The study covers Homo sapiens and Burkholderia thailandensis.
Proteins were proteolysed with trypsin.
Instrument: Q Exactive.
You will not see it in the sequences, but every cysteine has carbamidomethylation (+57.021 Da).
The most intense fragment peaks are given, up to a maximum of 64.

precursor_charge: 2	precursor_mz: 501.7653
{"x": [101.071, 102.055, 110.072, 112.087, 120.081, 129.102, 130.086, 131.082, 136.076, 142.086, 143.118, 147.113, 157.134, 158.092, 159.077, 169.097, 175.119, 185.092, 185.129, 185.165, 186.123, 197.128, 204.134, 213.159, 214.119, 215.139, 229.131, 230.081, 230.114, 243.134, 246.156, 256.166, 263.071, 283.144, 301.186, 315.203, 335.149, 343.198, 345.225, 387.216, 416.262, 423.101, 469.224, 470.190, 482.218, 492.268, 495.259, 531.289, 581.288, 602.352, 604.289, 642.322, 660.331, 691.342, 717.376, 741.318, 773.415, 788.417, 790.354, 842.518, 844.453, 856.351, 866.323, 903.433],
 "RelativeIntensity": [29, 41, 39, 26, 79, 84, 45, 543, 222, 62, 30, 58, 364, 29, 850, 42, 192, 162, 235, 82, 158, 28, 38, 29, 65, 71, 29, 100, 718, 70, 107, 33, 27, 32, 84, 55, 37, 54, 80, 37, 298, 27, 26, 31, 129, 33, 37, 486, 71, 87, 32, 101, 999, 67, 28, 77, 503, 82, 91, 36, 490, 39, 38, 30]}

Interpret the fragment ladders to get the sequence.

In neutral form, the 2+ precursor at m/z 501.7653 has a mass of 1001.516 Da.

y series, C-terminal end first, starting from the mass of water plus a proton (19.018):
y1 175.119: +156.101 = R
y2 246.156: +71.037 = A
y3 345.225: +99.069 = V
y4 416.262: +71.037 = A
y5 531.289: +115.027 = D
y6 660.331: +129.042 = E
y7 773.415: +113.084 = L/I
y8 844.453: +71.038 = A
How far from the last y ion to MH+? 158.07 = perhaps A + S, or G + T (order unknown)

b fragments, read from the N-terminus, starting with one proton (1.007):
b2 159.077: +158.070 = perhaps A + S, or G + T (order unknown)
b3 230.114: +71.037 = A
b4 343.198: +113.084 = L/I

Partial sequence: (158.070 Da)ALEDAVAR. Leu and Ile weigh the same, so both are written L.

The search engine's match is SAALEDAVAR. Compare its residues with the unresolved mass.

158.070: SA, 158.069 by calculation
Total: 1001.514 Da calculated, 1001.516 Da from the precursor.

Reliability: confident, 99%
Annotated peaks: 102.055 [Imm-E], 112.087 [Imm-R-NH3], 131.082 [a2], 157.134 [internal AL-CO], 158.092 [y1-NH3], 159.077 [b2], 175.119 [y1], 185.129 [internal AL], 215.139 [internal LE-CO], 229.131 [y2-NH3], 230.114 [b3], 243.134 [internal LE], 246.156 [y2], 256.166 [internal AAL], 315.203 [a4], 343.198 [b4], 345.225 [y3], 387.216 [y7 2+], 416.262 [y4], 531.289 [y5], 642.322 [y6-H2O], 660.331 [y6], 773.415 [y7], 844.453 [y8]